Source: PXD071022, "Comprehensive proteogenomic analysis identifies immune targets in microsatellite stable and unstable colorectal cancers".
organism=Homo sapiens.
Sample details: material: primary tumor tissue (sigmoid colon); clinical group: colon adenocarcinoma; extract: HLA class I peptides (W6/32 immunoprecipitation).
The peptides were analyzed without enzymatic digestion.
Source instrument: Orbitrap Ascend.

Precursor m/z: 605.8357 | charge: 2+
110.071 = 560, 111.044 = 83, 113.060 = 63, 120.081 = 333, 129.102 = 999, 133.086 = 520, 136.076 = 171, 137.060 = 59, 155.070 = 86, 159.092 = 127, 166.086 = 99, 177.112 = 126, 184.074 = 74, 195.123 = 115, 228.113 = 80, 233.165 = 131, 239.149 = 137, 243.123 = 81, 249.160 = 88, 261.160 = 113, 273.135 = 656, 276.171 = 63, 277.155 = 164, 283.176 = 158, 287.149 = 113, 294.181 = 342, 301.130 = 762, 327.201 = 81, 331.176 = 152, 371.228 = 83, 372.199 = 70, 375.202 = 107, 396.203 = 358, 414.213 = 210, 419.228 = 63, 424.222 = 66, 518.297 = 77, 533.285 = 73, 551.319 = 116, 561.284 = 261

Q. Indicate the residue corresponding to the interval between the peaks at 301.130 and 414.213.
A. The residue mass of leucine or isoleucine (L/I) is 113.084, which matches the gap of 113.083.

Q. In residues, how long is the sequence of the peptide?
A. 10 residues long.

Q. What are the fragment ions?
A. 166.086 y1+, 294.181 y2+, 551.319 y5+, 301.130 b2+, 414.213 b3+, 561.284 b4+, 276.171 y2-H2O+, 277.155 y2-NH3+, 396.203 b3-H2O+, 372.199 b6-H2O++, 273.135 a2+, 533.285 a4+, 233.165 int(IF-CO), 261.160 int(IF), 424.222 int(YIF), 110.071 imm H, 120.081 imm F, 136.076 imm Y

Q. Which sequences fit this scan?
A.
1) HYIFVTGVKF [confident]

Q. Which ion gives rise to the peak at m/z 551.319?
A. m/z 551.319, ion y5+, the last 5 residues (TGVKF), charge 1+.

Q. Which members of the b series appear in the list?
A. b2, b3 and b4.